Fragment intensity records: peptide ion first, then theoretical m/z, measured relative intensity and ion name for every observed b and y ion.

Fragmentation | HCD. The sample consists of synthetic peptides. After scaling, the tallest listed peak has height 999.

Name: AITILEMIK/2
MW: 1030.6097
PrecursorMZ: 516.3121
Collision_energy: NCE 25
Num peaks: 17
147.113 56 y1
185.128 291 b2
260.197 25 y2
286.176 97 b3
373.728 6 y6++
391.237 24 y3
399.260 32 b4
424.252 97 y7++
480.794 10 y8++
512.344 5 b5
520.280 77 y4
633.364 300 y5
641.387 5 b6
746.448 171 y6
772.427 6 b7
847.496 999 y7
960.580 4 y8

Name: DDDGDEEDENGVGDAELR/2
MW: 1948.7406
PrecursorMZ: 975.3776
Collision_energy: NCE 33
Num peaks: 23
175.119 180 y1
231.061 164 b2
288.203 317 y2
346.088 90 b3
403.110 96 b4
417.246 122 y3
488.283 472 y4
518.137 143 b5
603.310 133 y5
647.179 84 b6
660.331 999 y6
759.400 153 y7
776.222 59 b7
816.421 505 y8
891.249 28 b8
930.464 459 y9
1020.291 17 b9
1059.506 277 y10
1174.533 383 y11
1191.356 13 b11
1303.576 201 y12
1432.619 91 y13
1547.646 15 y14

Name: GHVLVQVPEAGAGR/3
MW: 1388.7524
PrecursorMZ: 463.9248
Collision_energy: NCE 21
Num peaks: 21
195.088 5 b2
216.122 4 y5++
253.658 5 b5++
294.156 28 b3
303.178 4 y3
317.687 222 b6++
329.169 999 y7++
360.199 80 y4
367.221 92 b7++
378.704 38 y8++
407.240 49 b4
415.748 13 b8++
431.236 152 y5
506.309 130 b5
515.788 4 b10++
560.279 91 y6
634.367 487 b6
657.331 837 y7
733.436 353 b7
756.400 25 y8
959.531 9 b9

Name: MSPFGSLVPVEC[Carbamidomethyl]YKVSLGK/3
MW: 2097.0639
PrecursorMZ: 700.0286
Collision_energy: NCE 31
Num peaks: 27
147.113 46 y1
204.134 104 y2
219.080 125 b2
316.133 9 b3
317.218 36 y3
404.250 87 y4
463.201 6 b4
477.758 46 y8++
503.319 43 y5
520.222 6 b5
542.279 63 y9++
591.813 26 y10++
640.339 999 y11++
689.874 238 y12++
720.339 17 b7
746.416 42 y13++
789.932 37 y14++
794.477 75 y7
818.442 239 y15++
891.977 105 y16++
940.503 53 y17++
954.508 106 y8
984.019 18 y18++
1083.550 150 y9
1182.619 45 y10
1279.672 617 y11
1378.740 33 y12

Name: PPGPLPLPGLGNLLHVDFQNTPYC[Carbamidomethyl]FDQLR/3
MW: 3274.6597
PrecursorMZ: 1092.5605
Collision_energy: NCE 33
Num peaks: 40
175.119 308 y1
195.113 58 b2
252.134 274 b3
288.203 88 y2
349.187 35 b4
416.262 783 y3
462.271 435 b5
531.289 108 y4
549.755 37 y8++
559.324 47 b6
672.408 527 b7
678.357 111 y5
737.432 910 b15++
786.967 345 b16++
826.482 96 b9
838.388 130 y6
844.480 856 b17++
918.014 241 b18++
939.566 115 b10
970.441 367 y15++
982.044 247 b19++
996.588 159 b11
1001.451 52 y7
1039.065 175 b20++
1089.589 161 b21++
1098.504 999 y8
1110.631 467 b12
1199.551 242 y9
1223.715 298 b13
1302.637 147 y22++
1313.594 386 y10
1336.799 802 b14
1359.179 46 y23++
1407.705 164 y24++
1441.653 233 y11
1473.858 57 b15
1588.721 259 y12
1703.748 370 y13
1802.817 174 y14
1939.876 74 y15

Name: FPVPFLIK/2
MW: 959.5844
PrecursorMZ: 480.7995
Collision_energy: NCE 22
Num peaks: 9
147.113 86 y1
245.128 263 b2
260.197 71 y2
344.197 154 b3
358.739 39 y6++
407.265 999 y7++
617.402 558 y5
716.471 365 y6
813.523 194 y7

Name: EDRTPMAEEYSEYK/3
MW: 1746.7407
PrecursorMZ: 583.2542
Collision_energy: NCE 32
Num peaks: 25
147.113 500 y1
245.077 56 b2
251.616 50 b4++
300.143 674 b5++
310.176 856 y2
345.161 91 y5++
365.663 83 b6++
401.178 230 b3
401.182 230 b7++
439.219 190 y3
465.703 45 b8++
502.226 408 b4
526.251 868 y4
530.224 86 b9++
689.314 999 y5
730.319 832 b6
752.343 47 y12++
801.356 773 b7
809.856 48 y13++
818.357 861 y6
930.399 387 b8
947.399 522 y7
1018.436 614 y8
1059.441 188 b9
1149.477 51 y9

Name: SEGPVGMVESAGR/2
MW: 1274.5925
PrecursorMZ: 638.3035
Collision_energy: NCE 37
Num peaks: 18
175.119 44 y1
217.082 88 b2
232.140 28 y2
274.103 54 b3
303.178 24 y3
371.156 14 b4
390.210 152 y4
470.225 11 b5
501.755 37 y10++
519.252 184 y5
527.246 4 b6
530.266 15 y11++
618.321 292 y6
749.361 182 y7
806.383 999 y8
905.451 221 y9
1002.504 84 y10
1059.525 164 y11

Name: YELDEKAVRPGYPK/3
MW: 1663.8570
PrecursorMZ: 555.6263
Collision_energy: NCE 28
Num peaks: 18
147.113 123 y1
244.166 118 y2
293.113 348 b2
406.197 15 b3
444.259 45 y8++
508.306 74 y9++
521.224 16 b4
561.303 49 y5
572.827 149 y10++
629.825 16 b11++
630.341 313 y11++
686.883 999 y12++
711.357 123 b12++
717.404 28 y6
751.404 331 y13++
759.883 20 b13++
816.473 33 y7
887.510 44 y8

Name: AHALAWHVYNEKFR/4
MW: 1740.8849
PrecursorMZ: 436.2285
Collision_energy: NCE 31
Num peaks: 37
175.119 214 y1
209.103 999 b2
225.645 43 y3++
263.138 48 b7+++
280.140 277 b3
290.166 13 y4++
322.187 793 y2
347.188 91 y5++
364.858 362 y8+++
393.224 251 b4
394.204 212 b7++
426.884 96 y9+++
428.719 300 y6++
443.738 104 b8++
450.282 300 y3
450.563 97 y10+++
464.262 240 b5
478.253 421 y7++
488.258 111 y11+++
511.937 96 y12+++
525.269 54 b9++
546.783 980 y8++
557.623 70 y13+++
579.325 211 y4
582.291 39 b10++
639.823 210 y9++
646.812 22 b11++
650.341 62 b6
675.341 448 y10++
693.368 284 y5
731.883 75 y11++
767.402 16 y12++
787.400 18 b7
856.431 493 y6
886.468 7 b8
955.500 265 y7
1092.558 53 y8

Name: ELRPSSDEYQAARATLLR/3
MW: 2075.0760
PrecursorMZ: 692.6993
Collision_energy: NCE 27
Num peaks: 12
175.119 473 y1
243.134 131 b2
399.235 197 b3
573.372 129 y5
581.838 421 y10++
646.359 548 y11++
674.312 392 b12++
785.379 356 b7
839.431 999 y15++
894.947 235 b16++
914.421 318 b8
951.489 510 b17++